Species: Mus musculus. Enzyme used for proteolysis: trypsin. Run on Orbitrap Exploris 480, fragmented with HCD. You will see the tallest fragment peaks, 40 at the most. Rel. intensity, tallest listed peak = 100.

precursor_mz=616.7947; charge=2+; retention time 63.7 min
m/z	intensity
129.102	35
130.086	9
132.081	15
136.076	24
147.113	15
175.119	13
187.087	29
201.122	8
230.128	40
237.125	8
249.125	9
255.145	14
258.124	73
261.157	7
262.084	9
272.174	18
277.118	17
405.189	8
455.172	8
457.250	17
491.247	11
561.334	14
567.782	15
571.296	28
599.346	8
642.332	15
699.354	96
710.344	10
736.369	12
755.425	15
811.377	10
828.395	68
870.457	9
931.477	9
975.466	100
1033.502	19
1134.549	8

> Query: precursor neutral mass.
It is 1231.575 Da, since (m/z − 1.00728) × 2 gives that value.

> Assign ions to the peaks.
y1 175.119, y2 272.174, y4 457.250, y5 571.296, y6 642.332, y7 699.354, y8 828.395, y9 975.466, b2 258.124, b3 405.189, y2-NH3 255.145, y8-NH3 811.377, a2 230.128, internal-FE-CO 249.125, internal-FE 277.118

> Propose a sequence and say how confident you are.
AWFEGANGQPR
Confidence: 0.99

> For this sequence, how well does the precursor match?
Calculated m/z: 616.7940; error: +1.2 ppm.

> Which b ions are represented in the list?
b2 and b3.